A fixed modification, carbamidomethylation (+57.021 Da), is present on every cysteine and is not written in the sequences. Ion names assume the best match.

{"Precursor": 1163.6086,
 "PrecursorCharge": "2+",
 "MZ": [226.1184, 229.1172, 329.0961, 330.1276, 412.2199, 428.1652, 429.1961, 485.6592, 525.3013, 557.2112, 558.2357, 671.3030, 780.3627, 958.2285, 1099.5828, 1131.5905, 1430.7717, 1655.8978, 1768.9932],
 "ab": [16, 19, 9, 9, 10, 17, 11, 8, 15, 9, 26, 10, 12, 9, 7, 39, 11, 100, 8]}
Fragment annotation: 1131.5905 [y10], 1430.7717 [y13], 1655.8978 [y15], 1768.9932 [y16], 330.1276 [b3], 429.1961 [b4], 558.2357 [b5], 226.1184 [int(PQ)], 229.1172 [int(EV)], 412.2199 [int(PQSV)], 525.3013 [int(PQSVL)]
ID: EAEVEIPQSVLPDQVFEAVVK
P(correct): 0.90
Calculated mass: 2325.2104 Da
Mass error: -3.3 ppm
Cleavages seen: 6 of 20
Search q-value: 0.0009
From protein: Cytochrome f (petA, P26293)
Stretches of unproven order: E1-E3, P7-Q8, S9-L11, P12-K21

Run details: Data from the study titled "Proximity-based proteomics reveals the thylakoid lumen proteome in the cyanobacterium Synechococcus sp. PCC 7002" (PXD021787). Species in the dataset: Synechococcus sp. and Picosynechococcus sp. PCC 7002. The sample: strain: PCC 7002; material: cells; medium: A+ medium, 37 °C, continuous light; treatment: biotin-phenol 2.5 mM 30 min then H2O2 10 mM 1 min (APEX2 labelling); extract: streptavidin enrichment of biotinylated proteins, on-bead trypsin digest. Protease used: trypsin. Measurements were performed with Q Exactive HF-X as the instrument. Fragments with a clear isotope pattern were recalculated as singly charged ions.